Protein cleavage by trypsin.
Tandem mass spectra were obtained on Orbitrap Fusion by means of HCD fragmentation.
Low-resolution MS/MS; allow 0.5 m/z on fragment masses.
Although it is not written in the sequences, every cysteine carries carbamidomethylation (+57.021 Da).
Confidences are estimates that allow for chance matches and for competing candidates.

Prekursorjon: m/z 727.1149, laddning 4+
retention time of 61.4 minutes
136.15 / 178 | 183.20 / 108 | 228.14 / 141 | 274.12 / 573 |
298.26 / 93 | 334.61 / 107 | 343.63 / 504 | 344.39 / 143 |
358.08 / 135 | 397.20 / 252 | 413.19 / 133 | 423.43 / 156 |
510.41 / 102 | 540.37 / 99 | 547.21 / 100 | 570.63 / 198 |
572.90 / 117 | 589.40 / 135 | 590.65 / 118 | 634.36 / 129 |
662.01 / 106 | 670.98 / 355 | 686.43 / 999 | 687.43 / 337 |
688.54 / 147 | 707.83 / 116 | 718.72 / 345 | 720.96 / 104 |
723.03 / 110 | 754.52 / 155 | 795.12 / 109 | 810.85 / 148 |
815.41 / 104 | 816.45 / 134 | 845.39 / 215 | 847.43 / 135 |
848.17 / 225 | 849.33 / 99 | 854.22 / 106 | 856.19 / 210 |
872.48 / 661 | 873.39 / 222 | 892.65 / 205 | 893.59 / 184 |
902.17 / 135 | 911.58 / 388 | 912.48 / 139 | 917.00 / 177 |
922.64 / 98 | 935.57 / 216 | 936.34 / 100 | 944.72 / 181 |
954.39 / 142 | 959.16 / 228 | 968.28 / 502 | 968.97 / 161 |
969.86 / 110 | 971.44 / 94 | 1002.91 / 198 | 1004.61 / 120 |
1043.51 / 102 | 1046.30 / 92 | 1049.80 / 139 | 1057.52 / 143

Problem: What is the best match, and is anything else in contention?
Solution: VKLLDEDTEEEKTYQLVGEPEADVR
Certainty: 0.99

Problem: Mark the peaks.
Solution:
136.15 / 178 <imm. Y> | 183.20 / 108 <?> | 228.14 / 141 <b2> | 274.12 / 573 <y2> |
298.26 / 93 <?> | 334.61 / 107 <?> | 343.63 / 504 <y6++> | 344.39 / 143 <?> |
358.08 / 135 <?> | 397.20 / 252 <?> | 413.19 / 133 <?> | 423.43 / 156 <?> |
510.41 / 102 <?> | 540.37 / 99 <?> | 547.21 / 100 <?> | 570.63 / 198 <?> |
572.90 / 117 <?> | 589.40 / 135 <y5> | 590.65 / 118 <?> | 634.36 / 129 <?> |
662.01 / 106 <?> | 670.98 / 355 <?> | 686.43 / 999 <y6> | 687.43 / 337 <y6 M+1> |
688.54 / 147 <?> | 707.83 / 116 <?> | 718.72 / 345 <?> | 720.96 / 104 <?> |
723.03 / 110 <?> | 754.52 / 155 <?> | 795.12 / 109 <?> | 810.85 / 148 <?> |
815.41 / 104 <y7> | 816.45 / 134 <?> | 845.39 / 215 <?> | 847.43 / 135 <b14++> |
848.17 / 225 <?> | 849.33 / 99 <?> | 854.22 / 106 <?> | 856.19 / 210 <?> |
872.48 / 661 <y8> | 873.39 / 222 <y8 M+1> | 892.65 / 205 <?> | 893.59 / 184 <?> |
902.17 / 135 <?> | 911.58 / 388 <b15++> | 912.48 / 139 <?> | 917.00 / 177 <?> |
922.64 / 98 <?> | 935.57 / 216 <?> | 936.34 / 100 <?> | 944.72 / 181 <?> |
954.39 / 142 <?> | 959.16 / 228 <b16-H2O++> | 968.28 / 502 <b16++> | 968.97 / 161 <?> |
969.86 / 110 <?> | 971.44 / 94 <y9> | 1002.91 / 198 <?> | 1004.61 / 120 <?> |
1043.51 / 102 <b9> | 1046.30 / 92 <b18++> | 1049.80 / 139 <?> | 1057.52 / 143 <?>

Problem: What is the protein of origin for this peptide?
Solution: Transcription elongation factor GreA (greA, A0A1S1P4F8), residues 93 to 117.

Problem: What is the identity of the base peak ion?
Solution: The signal at m/z 686.43 is annotated y6: the last 6 residues (PEADVR), charge 1+.